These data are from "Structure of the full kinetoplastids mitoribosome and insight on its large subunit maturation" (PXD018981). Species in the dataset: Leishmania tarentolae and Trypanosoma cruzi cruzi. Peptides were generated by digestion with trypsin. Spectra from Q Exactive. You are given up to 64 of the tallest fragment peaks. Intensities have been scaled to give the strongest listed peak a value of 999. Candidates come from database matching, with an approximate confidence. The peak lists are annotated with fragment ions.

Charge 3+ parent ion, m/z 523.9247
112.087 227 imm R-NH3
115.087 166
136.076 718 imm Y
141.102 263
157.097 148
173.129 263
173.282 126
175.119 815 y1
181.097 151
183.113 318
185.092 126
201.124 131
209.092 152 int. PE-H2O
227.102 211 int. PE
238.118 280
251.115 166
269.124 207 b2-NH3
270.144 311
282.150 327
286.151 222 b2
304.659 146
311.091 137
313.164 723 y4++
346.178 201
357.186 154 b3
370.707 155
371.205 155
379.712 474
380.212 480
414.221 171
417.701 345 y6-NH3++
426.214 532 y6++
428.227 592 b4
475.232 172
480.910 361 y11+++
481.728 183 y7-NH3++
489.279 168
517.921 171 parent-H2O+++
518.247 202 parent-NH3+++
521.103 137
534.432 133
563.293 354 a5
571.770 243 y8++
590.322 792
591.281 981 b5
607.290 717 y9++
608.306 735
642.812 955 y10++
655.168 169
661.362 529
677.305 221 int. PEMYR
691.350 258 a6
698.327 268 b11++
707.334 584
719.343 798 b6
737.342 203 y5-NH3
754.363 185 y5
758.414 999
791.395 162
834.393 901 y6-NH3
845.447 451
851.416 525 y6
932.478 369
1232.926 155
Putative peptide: ERAAYQPEMYRR
Estimated probability: 99%
Precursor mass error: +0.3 ppm
Explained intensity: 55%
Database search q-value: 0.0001
Order not fixed by the main ion series: M9-R11
Another precursor seems to contribute: LSSPATLNSR [z=2] - b2 201.124, y4 489.279, y5 590.322, y6 661.362, y7 758.414, y8 845.447, y9 932.478